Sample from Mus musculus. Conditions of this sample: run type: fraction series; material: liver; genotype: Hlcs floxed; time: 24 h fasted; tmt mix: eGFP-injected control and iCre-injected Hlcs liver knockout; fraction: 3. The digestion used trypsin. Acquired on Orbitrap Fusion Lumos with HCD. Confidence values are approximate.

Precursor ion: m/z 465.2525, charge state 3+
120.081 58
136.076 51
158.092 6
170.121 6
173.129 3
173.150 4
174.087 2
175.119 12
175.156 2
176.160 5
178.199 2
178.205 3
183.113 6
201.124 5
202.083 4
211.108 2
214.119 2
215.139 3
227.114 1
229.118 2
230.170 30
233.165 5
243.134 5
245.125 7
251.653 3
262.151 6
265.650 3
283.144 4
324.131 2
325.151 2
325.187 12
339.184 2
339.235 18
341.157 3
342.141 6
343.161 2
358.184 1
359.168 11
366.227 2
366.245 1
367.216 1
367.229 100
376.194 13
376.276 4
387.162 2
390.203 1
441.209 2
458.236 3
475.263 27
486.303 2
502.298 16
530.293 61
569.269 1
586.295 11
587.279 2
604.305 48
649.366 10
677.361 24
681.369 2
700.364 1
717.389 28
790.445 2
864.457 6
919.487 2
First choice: [TMT6plex]-HYFIEVNSR
Confidence: very strong, 99%
Formula: C61[13C]4H97N16[15N]O17; Theoretical neutral mass: 1392.7353 Da; Mass error: +0.3 ppm; Share of listed intensity explained: 88%; Measured neutral mass: 1392.736 Da
Matched peaks: y1 (175.119), y2 (262.151), y3 (376.194), y4 (475.263), y5 (604.305), y6 (717.389), y7 (864.457), b1 (367.229), b2 (530.293), b2++ (265.650), b3 (677.361), b3++ (339.184), b4 (790.445), b5 (919.487), y1-NH3 (158.092), y2-NH3 (245.125), y3-H2O (358.184), y3-NH3 (359.168), y4-NH3 (458.236), y5-H2O (586.295), y5-NH3 (587.279), y6-NH3 (700.364), a1 (339.235), a2 (502.298), a3 (649.366), int. NS-CO (174.087), int. EV-CO (201.124), int. NS (202.083), int. EV-H2O (211.108), int. VN (214.119), int. IE-CO (215.139), int. EV (229.118), int. IE (243.134), int. EVN-H2O (325.151), int. EVN (343.161), int. FIE (390.203), imm(F) (120.081), imm(Y) (136.076), intact tag (230.170)